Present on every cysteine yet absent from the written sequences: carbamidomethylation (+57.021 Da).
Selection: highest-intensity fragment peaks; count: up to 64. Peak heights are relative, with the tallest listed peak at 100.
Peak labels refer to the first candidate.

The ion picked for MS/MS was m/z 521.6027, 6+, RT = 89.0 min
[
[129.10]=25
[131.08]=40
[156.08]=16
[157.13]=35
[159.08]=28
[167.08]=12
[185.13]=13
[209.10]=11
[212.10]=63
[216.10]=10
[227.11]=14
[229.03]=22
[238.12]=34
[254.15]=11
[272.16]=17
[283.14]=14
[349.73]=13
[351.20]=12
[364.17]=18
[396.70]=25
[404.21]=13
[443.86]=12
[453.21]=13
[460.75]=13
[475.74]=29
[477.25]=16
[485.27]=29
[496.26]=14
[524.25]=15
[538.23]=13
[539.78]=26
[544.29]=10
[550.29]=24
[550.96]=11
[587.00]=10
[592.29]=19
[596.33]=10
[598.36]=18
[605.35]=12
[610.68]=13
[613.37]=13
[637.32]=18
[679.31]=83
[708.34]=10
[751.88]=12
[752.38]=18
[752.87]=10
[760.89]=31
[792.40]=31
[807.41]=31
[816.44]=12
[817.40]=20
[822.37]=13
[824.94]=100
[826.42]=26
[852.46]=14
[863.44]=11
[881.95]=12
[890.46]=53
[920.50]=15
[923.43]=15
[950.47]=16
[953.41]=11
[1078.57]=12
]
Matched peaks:
y1: 156.08
y2: 227.11
y3: 364.17
y4: 477.25
y5: 592.29
y6: 679.31
y7: 792.40
y7^2: 396.70
y8: 863.44
y9: 950.47
y9^2: 475.74
b2^2: 129.10
b6: 613.37
b16^2: 824.94
b16^3: 550.29
b17^2: 890.46
y2-H2O: 209.10
b17-NH3^2: 881.95
int. ALS-H2O: 254.15
int. ALS: 272.16
int. PNA: 283.14
int. SDLH: 453.21
Top hit: KKVADALTNAVAHVDDMPNALSALSDLHAH, fairly confident
Modifications: none
Molecular formula: C134H218N40O44S
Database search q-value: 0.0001
Protein: Hemoglobin subunit alpha (HBA1, P69905)
Protein's organism: Homo sapiens
Order not fixed by the main ion series: V3-A6, L7-D16, P18-L21

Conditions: The sample is from Homo sapiens. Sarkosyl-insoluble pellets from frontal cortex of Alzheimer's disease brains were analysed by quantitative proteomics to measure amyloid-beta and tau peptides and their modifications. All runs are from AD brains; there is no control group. Sample conditions: material: frontal cortex; clinical group: Alzheimer's disease. Protein digestion was performed with Lys-N. Instrument and fragmentation method: Orbitrap Eclipse, HCD.